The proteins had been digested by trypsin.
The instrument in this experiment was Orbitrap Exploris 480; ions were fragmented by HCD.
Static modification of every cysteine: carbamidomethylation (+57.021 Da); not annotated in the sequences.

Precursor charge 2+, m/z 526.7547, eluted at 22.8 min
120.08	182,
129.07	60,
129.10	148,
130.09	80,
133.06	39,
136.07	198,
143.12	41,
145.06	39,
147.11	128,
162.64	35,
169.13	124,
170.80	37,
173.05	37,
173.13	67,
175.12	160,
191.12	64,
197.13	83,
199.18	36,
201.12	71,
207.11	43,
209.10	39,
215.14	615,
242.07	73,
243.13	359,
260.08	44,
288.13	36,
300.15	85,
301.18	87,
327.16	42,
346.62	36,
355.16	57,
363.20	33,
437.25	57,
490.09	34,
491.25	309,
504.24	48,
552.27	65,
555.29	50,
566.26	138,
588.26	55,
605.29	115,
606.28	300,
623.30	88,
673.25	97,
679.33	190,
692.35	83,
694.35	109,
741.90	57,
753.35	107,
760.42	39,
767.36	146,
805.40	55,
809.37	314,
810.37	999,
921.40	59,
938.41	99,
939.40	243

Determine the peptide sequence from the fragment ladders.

In neutral form, the 2+ precursor at m/z 526.7547 has a mass of 1051.495 Da.

y series | from C-terminus | start H2O + H+ (19.018):
y1 175.12: +156.10 = R
y3 363.20: +188.08 = tentatively G + M, or S + T, order unknown
y ion 491.25: +128.05 = tentatively Q, or A + G, order unknown
y ion 606.28: +115.03 = D
y ion 753.35: +147.07 = F
y ion 810.37: +57.02 = G
y ion 939.40: +129.03 = E
From the last y ion to the intact peptide (MH+): 113.10 = L/I

Reading from the N-terminal end, the b series starts at a proton (1.007):
b2 243.13: +242.12 = tentatively E + L/I, or K + N, order unknown
b3 300.15: +57.02 = G

What the steps support is LEGFD(128.05 Da)(188.08 Da)R; they leave the rest open. L is written for L/I.

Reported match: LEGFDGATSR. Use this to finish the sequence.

GA weighs 128.059, for the gap of 128.05.
TS weighs 188.080, for the gap of 188.08.
The peptide's calculated mass is 1051.493 Da.

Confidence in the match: 99%
Fragment annotation: 120.08 -> immonium F; 129.07 -> int GA; 145.06 -> int DG-CO; 173.05 -> int DG; 175.12 -> y(1); 215.14 -> a(2); 243.13 -> b(2); 300.15 -> b(3); 363.20 -> y(3); 491.25 -> y(5); 588.26 -> y(6)-H2O; 606.28 -> y(6); 753.35 -> y(7); 810.37 -> y(8); 921.40 -> y(9)-H2O; 939.40 -> y(9)
Probably co-isolated: LEDAADVYR, 2+, precursor 526.26. Ions: 437.25 -> y(3); 694.35 -> y(6); 809.37 -> y(7); 938.41 -> y(8)